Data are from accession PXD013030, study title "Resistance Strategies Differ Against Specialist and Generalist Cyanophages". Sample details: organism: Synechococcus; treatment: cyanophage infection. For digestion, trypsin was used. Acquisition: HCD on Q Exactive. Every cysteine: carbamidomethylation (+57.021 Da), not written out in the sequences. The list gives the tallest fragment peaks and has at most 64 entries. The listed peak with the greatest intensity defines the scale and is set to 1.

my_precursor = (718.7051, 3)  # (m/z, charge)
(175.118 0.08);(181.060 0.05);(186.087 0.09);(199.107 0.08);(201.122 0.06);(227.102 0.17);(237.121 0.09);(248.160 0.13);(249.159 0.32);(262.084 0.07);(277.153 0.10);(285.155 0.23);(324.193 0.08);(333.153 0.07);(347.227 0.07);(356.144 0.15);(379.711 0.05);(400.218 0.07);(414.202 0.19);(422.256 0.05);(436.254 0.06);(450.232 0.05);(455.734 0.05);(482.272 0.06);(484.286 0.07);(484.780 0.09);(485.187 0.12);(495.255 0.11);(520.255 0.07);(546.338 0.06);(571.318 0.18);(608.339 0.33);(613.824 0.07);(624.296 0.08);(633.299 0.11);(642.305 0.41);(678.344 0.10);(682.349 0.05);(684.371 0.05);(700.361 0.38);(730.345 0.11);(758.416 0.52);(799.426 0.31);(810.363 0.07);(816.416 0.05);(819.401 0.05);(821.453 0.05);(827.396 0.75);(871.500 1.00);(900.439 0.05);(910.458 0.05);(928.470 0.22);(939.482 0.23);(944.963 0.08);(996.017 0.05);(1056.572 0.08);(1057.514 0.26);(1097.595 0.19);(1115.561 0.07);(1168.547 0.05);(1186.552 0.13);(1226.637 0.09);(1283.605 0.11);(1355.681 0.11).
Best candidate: YILRPDIPEEEVESHVTK - almost certain, 99%
Modified residues: none | Chemical formula: C96H152N24O32 | Monoisotopic mass: 2153.1004 Da | Error: -3.2 ppm | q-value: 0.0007 | Peptide ends: one end was not made by the enzyme | Order not fixed by the main ion series: L3-R4, P5-D6, T17-K18
Fragment matches:
internal PE-CO: 199.107
internal VT: 201.122
internal PE: 227.102
y2: 248.160
a2: 249.159
b2: 277.153
y3: 347.227
internal PEE: 356.144
b6^2: 379.711
y7^2: 400.218
b7^2: 436.254
y8-H2O^2: 455.734
internal LRPD: 482.272
y4: 484.286
b8^2: 484.780
internal PEEE: 485.187
y9-H2O^2: 520.255
b4: 546.338
y5: 571.318
b10^2: 613.824
y11-H2O^2: 633.299
y11^2: 642.305
b11^2: 678.344
y6-H2O: 682.349
y6: 700.361
b6: 758.416
y7: 799.426
b14-NH3^2: 827.396
b7: 871.500
y8-H2O: 910.458
y8: 928.470
y16^2: 939.482
y17^2: 996.017
y9: 1057.514
b9: 1097.595
y10-H2O: 1168.547
y10: 1186.552
b10: 1226.637
y11: 1283.605
b11: 1355.681